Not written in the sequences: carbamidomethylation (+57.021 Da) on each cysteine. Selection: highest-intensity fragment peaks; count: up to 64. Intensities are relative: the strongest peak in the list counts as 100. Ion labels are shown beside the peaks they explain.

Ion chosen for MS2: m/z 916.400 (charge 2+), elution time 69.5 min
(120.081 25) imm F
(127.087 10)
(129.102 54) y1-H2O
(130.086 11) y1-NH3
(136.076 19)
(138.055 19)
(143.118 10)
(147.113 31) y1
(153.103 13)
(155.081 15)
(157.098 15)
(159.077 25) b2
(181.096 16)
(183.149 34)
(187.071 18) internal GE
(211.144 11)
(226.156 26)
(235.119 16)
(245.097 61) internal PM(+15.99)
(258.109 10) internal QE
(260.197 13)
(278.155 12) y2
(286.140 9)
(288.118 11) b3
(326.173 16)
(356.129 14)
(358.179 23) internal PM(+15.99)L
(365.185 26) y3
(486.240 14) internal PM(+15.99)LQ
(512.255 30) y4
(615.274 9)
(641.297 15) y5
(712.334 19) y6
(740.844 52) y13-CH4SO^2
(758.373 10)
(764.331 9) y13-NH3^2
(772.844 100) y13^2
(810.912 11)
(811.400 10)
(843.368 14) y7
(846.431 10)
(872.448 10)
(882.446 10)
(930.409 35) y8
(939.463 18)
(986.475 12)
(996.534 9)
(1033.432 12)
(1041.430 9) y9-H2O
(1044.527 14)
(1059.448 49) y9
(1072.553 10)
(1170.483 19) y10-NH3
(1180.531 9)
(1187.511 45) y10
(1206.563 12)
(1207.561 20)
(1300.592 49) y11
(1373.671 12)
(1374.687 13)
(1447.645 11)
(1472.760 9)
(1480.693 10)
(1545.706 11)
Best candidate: TGEPM(+15.99)LQESMAEFSMK
Probability: 0.99
Alternatives: none
Calculated mass: 1830.7838 Da
Bond coverage: 13 of 15
From protein: Serpin peptidase inhibitor, clade G (C1 inhibitor), member 1 (serping1, A0A8C4IUI1)
Species: Dicentrarchus labrax
Stretches of unproven order: T1-G2, P4-M5

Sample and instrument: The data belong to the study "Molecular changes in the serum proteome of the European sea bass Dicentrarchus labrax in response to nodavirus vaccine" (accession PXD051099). Species: Dicentrarchus labrax. Sample conditions: material: blood serum. Proteins were cut into peptides with trypsin. MS/MS acquired on Orbitrap Exploris 480.